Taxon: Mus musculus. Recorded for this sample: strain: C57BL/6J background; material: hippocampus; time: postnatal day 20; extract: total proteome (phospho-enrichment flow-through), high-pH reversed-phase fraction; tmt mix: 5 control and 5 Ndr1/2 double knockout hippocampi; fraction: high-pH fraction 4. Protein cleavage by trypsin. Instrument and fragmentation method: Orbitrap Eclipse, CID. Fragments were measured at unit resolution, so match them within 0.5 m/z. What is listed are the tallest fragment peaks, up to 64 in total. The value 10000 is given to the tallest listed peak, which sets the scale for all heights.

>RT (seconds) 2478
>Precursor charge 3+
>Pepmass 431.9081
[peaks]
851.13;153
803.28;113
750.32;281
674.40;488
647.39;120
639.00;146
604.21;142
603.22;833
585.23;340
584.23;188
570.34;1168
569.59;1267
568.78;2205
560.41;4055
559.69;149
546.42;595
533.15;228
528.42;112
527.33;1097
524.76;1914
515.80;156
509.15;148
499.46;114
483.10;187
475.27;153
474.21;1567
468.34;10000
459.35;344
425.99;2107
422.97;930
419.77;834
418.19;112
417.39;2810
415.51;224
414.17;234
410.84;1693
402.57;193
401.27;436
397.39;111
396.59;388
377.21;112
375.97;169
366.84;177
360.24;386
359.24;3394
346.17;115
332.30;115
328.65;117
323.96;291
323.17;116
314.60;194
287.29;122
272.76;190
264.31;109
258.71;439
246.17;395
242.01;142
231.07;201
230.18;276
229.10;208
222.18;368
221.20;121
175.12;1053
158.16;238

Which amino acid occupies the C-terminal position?
R, arginine.

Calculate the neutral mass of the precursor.
Neutral mass: 1292.702 Da; formula: (m/z − 1.00728) × 3.

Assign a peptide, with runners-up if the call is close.
[TMT6plex]-GRTFEDIAR [almost certain]

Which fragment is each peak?
175.12: y1
246.17: y2
359.24: y3
474.21: y4
603.22: y5
750.32: y6
222.18: b2 2+
410.84: b5 2+
468.34: b6 2+
524.76: b7 2+
560.41: b8 2+
158.16: y1-NH3
417.39: y7-H2O 2+
527.33: b3-NH3
674.40: b4-NH3
459.35: b6-H2O 2+
360.24: y3 M+1
475.27: y4 M+1
528.42: b3-NH3 M+1
604.21: y5 M+1

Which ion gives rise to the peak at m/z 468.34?
The peak at m/z 468.34 is assigned to b6 2+, which represents the first 6 residues (GRTFED), charge 2+.

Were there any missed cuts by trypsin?
It contains 1, located after R2.